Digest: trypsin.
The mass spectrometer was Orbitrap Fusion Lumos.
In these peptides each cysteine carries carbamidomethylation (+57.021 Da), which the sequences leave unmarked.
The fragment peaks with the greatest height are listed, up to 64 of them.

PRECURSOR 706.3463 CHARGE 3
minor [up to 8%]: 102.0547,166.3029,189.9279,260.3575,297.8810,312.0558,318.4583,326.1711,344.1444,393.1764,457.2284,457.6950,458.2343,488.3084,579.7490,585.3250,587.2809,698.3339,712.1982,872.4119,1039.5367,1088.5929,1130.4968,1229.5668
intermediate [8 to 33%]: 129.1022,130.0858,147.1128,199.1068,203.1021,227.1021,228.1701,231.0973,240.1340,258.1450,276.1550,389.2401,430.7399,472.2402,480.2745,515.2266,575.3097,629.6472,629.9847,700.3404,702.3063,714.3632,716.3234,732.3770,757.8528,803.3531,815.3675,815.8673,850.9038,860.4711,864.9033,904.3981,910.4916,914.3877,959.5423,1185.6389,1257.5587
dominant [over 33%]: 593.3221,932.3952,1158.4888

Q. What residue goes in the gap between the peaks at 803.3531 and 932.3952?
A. The distance between the peaks is 129.0421, which fits the residue mass of glutamate (E), 129.0426.

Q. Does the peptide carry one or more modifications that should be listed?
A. Negative.

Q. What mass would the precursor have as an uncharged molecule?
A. 2116.017 Da, where the mass equals 3 times (m/z − 1.00728).

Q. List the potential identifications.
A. TEAREESEPEVKEDVIEK [99%]

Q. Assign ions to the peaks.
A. 102.0547 is imm E | 129.1022 is y1-H2O | 130.0858 is y1-NH3 | 147.1128 is y1 | 199.1068 is int(EP-CO) | 203.1021 is a2 | 227.1021 is int(EP) | 228.1701 is int(VK) | 231.0973 is b2 | 258.1450 is y2-H2O | 276.1550 is y2 | 326.1711 is int(PEV) | 344.1444 is int(EDV) | 389.2401 is y3 | 393.1764 is b7-H2O²⁺ | 430.7399 is y7²⁺ | 457.2284 is int(EDVI) | 457.6950 is b8-H2O²⁺ | 458.2343 is b4 | 472.2402 is int(VKED) | 480.2745 is y8²⁺ | 488.3084 is y4 | 515.2266 is b9²⁺ | 579.7490 is b10²⁺ | 585.3250 is y5-H2O | 587.2809 is b5 | 593.3221 is y10²⁺ | 629.6472 is y16³⁺ | 629.9847 is y16³⁺+i | 698.3339 is int(PEVKED) | 700.3404 is precursor-H2O³⁺ | 714.3632 is y6-H2O | 716.3234 is b6 | 732.3770 is y6 | 757.8528 is b13²⁺ | 803.3531 is b7 | 815.3675 is b14²⁺ | 815.8673 is b14²⁺+i | 860.4711 is y7 | 864.9033 is b15²⁺ | 904.3981 is a8 | 914.3877 is b8-H2O | 932.3952 is b8 | 959.5423 is y8 | 1088.5929 is y9 | 1130.4968 is a10 | 1158.4888 is b10 | 1185.6389 is y10 | 1229.5668 is a11 | 1257.5587 is b11